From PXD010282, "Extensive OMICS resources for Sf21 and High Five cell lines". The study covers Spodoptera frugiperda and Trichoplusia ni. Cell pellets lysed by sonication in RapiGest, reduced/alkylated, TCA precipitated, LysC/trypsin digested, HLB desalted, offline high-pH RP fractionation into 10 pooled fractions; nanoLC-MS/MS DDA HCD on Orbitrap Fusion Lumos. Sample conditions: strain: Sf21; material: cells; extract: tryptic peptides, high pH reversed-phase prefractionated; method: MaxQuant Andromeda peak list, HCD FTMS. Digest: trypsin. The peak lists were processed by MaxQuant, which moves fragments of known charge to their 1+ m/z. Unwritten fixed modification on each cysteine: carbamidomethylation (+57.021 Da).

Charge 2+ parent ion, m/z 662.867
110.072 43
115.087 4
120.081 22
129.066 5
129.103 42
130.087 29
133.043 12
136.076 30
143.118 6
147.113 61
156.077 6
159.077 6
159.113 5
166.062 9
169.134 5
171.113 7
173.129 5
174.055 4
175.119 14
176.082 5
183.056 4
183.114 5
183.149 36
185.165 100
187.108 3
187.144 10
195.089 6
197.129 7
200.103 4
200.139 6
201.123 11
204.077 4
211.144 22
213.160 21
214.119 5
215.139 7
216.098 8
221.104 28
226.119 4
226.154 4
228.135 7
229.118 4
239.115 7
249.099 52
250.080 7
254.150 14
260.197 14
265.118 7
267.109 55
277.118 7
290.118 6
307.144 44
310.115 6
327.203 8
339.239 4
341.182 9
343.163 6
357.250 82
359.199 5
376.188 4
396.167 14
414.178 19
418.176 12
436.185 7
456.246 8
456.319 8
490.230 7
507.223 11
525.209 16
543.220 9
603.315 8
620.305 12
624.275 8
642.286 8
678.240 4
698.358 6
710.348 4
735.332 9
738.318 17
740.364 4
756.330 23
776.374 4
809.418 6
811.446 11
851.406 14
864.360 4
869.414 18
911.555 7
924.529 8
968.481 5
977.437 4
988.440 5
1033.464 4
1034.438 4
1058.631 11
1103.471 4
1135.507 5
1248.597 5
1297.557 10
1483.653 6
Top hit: EHFEVNIVPIK
Certainty: near certain
Molecular formula: C62H97N15O17 | Calculated monoisotopic mass: 1323.7187 Da | Explained intensity: 65% | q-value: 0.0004 | Observed mass: 1323.719 Da
Peaks accounted for:
  147.113 y1
  260.197 y2
  357.250 y3
  456.319 y4
  911.555 y8
  1058.631 y9
  267.109 b2
  414.178 b3
  543.220 b4
  642.286 b5
  756.330 b6
  869.414 b7
  968.481 b8
  129.103 y1-H2O
  130.087 y1-NH3
  339.239 y3-H2O
  249.099 b2-H2O
  396.167 b3-H2O
  525.209 b4-H2O
  624.275 b5-H2O
  738.318 b6-H2O
  851.406 b7-H2O
  239.115 a2
  169.134 internal VP-CO
  183.149 internal PI-CO
  185.165 internal IV-CO
  197.129 internal VP
  200.139 internal NI-CO
  201.123 internal EV-CO
  211.144 internal PI
  213.160 internal IV
  214.119 internal VN
  228.135 internal NI
  229.118 internal EV
  277.118 internal FE
  327.203 internal VNI
  343.163 internal EVN
  376.188 internal FEV
  456.246 internal EVNI
  490.230 internal FEVN
  110.072 imm H
  120.081 imm F